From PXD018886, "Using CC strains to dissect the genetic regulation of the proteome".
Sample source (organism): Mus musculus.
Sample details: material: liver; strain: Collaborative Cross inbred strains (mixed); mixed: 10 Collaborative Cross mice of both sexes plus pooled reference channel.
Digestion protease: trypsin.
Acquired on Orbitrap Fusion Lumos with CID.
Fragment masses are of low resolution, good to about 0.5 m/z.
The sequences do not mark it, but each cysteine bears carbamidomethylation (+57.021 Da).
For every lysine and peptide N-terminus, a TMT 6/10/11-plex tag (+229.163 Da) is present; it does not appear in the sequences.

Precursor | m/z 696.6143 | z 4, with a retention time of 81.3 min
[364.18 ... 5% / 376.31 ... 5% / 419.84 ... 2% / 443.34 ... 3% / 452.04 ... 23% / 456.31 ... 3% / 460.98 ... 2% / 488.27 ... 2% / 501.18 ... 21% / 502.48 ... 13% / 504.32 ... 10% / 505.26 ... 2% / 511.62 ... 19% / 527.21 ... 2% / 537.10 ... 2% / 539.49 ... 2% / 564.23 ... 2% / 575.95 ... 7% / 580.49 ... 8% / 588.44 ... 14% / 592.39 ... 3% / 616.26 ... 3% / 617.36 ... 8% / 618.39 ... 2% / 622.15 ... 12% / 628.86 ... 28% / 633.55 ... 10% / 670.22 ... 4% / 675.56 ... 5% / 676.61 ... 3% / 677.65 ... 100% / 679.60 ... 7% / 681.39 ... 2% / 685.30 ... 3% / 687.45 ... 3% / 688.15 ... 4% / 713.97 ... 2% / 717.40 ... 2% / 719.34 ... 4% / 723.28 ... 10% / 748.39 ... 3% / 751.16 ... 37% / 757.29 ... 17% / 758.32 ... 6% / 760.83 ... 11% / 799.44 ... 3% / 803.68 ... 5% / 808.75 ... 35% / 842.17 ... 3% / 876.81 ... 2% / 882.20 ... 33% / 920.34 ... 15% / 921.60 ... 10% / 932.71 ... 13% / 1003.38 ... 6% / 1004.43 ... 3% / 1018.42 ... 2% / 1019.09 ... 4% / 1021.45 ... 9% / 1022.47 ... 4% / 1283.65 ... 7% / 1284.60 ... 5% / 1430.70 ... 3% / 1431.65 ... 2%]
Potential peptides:
1) LLGDEYTFDFPPHHHMIQK [secure]
Modified residues: only the fixed ones | Precursor error: -0.9 ppm | Share of listed intensity explained: 79% | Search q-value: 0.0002 | Species: Mus musculus | Order not fixed by the main ion series: L1-L2, G3-E5
Fragment ions:
m/z 376.31: y1
m/z 504.32: y2
m/z 617.36: y3
m/z 748.39: y4
m/z 443.34: y5 2+
m/z 580.49: y7 2+
m/z 628.86: y8 2+
m/z 677.65: y9 2+
m/z 452.04: y9 3+
m/z 751.16: y10 2+
m/z 501.18: y10 3+
m/z 808.75: y11 2+
m/z 882.20: y12 2+
m/z 588.44: y12 3+
m/z 932.71: y13 2+
m/z 622.15: y13 3+
m/z 456.31: b2
m/z 757.29: b5
m/z 920.34: b6
m/z 1021.45: b7
m/z 1283.65: b9
m/z 1430.70: b10
m/z 1018.42: b15 2+
m/z 723.28: b16 3+
m/z 760.83: b17 3+
m/z 511.62: y6 2+ or b7 2+
m/z 633.55: b9-H2O 2+ or b14 3+
m/z 505.26: y2 M+1
m/z 618.39: y3 M+1
m/z 758.32: b5 M+1
m/z 1284.60: b9 M+1
m/z 1431.65: b10 M+1